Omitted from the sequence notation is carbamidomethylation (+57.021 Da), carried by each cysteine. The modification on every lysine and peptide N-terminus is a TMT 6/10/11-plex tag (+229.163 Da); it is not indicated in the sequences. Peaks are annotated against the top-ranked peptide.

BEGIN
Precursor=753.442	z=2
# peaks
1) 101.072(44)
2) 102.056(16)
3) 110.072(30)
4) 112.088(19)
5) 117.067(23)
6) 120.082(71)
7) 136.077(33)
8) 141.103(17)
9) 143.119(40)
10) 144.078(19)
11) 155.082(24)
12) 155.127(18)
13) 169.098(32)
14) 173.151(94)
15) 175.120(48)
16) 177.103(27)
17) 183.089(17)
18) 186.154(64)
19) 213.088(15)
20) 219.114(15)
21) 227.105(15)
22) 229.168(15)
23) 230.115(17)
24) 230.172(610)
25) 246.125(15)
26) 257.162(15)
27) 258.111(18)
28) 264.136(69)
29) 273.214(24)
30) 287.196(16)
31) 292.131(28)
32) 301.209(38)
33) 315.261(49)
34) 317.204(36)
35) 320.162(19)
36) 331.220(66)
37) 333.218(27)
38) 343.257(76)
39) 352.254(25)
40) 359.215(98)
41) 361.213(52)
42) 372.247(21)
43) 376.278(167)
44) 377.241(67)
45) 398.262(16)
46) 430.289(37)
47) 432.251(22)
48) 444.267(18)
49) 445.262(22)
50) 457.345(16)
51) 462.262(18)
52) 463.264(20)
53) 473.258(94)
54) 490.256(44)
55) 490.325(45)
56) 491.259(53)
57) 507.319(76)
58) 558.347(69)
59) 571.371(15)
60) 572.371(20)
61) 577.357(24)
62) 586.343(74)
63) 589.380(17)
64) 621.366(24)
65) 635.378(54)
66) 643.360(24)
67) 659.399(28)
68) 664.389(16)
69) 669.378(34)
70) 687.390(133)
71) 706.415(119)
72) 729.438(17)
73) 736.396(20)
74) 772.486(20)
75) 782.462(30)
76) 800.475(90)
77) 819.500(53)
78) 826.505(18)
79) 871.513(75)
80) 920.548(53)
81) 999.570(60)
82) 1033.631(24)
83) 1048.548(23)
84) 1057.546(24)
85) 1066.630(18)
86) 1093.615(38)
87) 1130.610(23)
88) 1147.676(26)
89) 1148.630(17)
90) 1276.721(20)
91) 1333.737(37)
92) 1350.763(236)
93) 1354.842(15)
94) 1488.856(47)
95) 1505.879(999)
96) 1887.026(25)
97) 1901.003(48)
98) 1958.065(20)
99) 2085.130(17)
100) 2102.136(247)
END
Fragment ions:
376.278: y1
507.319: y2
635.378: y3
706.415: y4
819.500: y5
317.204: b1
687.390: b5
800.475: b6
871.513: b7
999.570: b8
1130.610: b9
586.343: y9-H2O++
669.378: b5-H2O
782.462: b6-H2O
659.399: a5
1505.879: prec
101.072: imm(Q)
230.172: cleaved tag
Best hit: SAADLIAQMK
P(correct): 99%
Alternatives: none
Modifications: only the fixed ones
Formula: C60[13C]8H118N14[15N]2O19S
Monoisotopic mass: 1504.8689 Da
Protein: ABC transporter substrate-binding protein (BJN34_20045, A0A1U9UUB9)
Position in protein: 146-155
Measured neutral mass: 1504.869 Da
Order taken from the database: A2-L5

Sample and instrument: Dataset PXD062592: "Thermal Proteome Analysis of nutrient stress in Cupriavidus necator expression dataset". Material from Cupriavidus necator H16 was analysed. The sample: strain: H16; material: cells. The peptides come from proteins digested with trypsin. These spectra were measured on Q Exactive. Multiply charged fragments may be listed at their singly charged m/z, since the data were charge-deconvoluted.